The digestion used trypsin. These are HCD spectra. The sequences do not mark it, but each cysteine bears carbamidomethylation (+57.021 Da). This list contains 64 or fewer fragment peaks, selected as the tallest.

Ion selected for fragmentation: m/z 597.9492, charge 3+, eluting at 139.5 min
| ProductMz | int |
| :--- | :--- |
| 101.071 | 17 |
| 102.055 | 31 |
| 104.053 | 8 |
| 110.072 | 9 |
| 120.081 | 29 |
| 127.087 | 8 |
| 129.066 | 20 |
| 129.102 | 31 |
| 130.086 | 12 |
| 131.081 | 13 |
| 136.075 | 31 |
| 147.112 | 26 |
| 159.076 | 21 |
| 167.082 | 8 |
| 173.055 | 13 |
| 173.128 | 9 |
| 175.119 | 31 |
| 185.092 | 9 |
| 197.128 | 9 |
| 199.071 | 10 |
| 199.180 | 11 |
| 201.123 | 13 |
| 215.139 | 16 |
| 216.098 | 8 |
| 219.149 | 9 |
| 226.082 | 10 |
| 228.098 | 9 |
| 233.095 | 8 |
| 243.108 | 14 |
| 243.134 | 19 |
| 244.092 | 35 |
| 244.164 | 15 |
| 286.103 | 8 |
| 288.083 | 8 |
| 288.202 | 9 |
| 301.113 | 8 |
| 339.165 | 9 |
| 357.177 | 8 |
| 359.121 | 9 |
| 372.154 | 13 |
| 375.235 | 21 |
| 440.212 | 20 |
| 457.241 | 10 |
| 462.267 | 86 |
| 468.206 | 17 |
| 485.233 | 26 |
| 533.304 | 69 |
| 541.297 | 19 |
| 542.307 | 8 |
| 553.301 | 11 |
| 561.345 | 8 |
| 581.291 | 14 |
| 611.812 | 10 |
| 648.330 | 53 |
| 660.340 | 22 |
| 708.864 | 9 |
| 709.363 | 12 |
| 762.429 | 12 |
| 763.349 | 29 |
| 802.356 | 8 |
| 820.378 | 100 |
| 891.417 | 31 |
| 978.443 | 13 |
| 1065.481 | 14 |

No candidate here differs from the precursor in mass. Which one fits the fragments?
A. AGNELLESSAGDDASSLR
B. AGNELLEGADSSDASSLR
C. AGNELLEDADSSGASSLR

Answer: A, AGNELLESSAGDDASSLR.

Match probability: 0.99
Assignments: 820.378 [y8], 462.267 [y4], 533.304 [y5], 648.330 [y6], 244.092 [internal NE], 175.119 [y1], 891.417 [y9], 102.055 [imm E], 485.233 [b5], 375.235 [y3], 159.076 [internal SA], 129.066 [b2], 243.134 [internal EL], 468.206 [b5-17], 101.071 [a2], 215.139 [internal EL-28], 581.291 [b6-17], 1065.481 [y11], 243.108 [b3], 173.055 [internal GD], 978.443 [y10], 131.081 [internal SA-28], 372.154 [b4], 201.123 [internal SL], 226.082 [b3-17], 457.241 [a5], 173.128 [internal SL-28], 339.165 [internal NEL-18], 359.121 [internal AGDD], 288.202 [y2], 357.177 [internal NEL], 216.098 [internal SAG], 288.083 [internal GDD], 301.113 [internal GNE]